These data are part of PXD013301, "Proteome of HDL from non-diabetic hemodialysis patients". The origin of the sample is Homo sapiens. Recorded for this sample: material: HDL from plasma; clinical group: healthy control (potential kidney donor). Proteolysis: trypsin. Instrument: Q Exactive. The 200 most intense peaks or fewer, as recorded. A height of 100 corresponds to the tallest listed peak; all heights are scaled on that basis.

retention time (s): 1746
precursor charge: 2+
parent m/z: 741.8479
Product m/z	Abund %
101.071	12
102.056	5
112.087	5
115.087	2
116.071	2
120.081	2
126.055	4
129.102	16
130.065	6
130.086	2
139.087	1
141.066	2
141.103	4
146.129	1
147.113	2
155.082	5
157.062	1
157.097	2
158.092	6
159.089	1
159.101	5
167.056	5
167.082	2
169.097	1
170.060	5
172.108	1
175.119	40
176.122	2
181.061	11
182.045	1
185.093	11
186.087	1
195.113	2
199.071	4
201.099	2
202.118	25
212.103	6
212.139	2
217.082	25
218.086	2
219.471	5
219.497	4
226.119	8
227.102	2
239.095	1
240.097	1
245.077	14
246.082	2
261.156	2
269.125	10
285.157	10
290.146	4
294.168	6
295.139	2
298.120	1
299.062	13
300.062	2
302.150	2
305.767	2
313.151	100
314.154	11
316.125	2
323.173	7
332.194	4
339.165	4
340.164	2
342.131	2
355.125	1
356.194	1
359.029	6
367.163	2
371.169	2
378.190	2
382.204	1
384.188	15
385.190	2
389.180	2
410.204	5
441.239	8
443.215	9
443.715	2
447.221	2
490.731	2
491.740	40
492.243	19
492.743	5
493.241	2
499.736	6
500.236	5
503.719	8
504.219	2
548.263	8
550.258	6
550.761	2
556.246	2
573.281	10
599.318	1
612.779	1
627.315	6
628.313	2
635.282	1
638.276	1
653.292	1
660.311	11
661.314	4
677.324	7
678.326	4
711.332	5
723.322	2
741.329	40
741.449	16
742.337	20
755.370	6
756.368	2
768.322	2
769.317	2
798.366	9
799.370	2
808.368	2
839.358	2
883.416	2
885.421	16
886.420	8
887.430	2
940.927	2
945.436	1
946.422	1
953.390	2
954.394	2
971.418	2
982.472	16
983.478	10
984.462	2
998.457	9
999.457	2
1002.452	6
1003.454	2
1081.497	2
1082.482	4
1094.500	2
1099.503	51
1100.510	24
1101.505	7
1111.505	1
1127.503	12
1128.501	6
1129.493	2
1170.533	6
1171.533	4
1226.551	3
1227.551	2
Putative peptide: [+26.0157]-TGQAPGFSYTDANK
ID confidence: 85%
Runners-up: none of these (15%)
Mods: an acetaldehyde adduct on the N-terminus
Calculated monoisotopic mass: 1481.6787 Da
Precursor error: +1.7 ppm
Intensity explained: 35%
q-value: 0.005
Source protein: Cytochrome c (CYCS, P62894)
Protein positions: 41-54
Species: Bos taurus
Measured neutral mass: 1481.681 Da
What each peak is: y1 = 147.113 | y2 = 261.156 | y3 = 332.194 | y4 = 447.221 | y5 = 548.263 | y6 = 711.332 | y7 = 798.366 | y8 = 945.436 | y9 = 1002.452 | y10 = 1099.503 | y10^2 = 550.258 | y11 = 1170.533 | b2 = 185.093 | b3 = 313.151 | b4 = 384.188 | y1-18 = 129.102 | y1-17 = 130.086 | y10-18 = 1081.497 | y10-17 = 1082.482 | b2-18 = 167.082 | b3-18 = 295.139 | b4-17 = 367.163 | a2 = 157.097 | a3 = 285.157 | a4 = 356.194 | int(APG) = 226.119 | int(PGF) = 302.150 | int(PGFS) = 389.180 | int(PGFSYT) = 653.292 | Imm-Q = 101.071 | Imm-F = 120.081 | b3 isotope = 314.154 | b4 isotope = 385.190 | y10^2 isotope = 550.761 | y7 isotope = 799.370 | y9 isotope = 1003.454 | y10 isotope = 1100.510 | y10 2nd isotope = 1101.505 | y11 isotope = 1171.533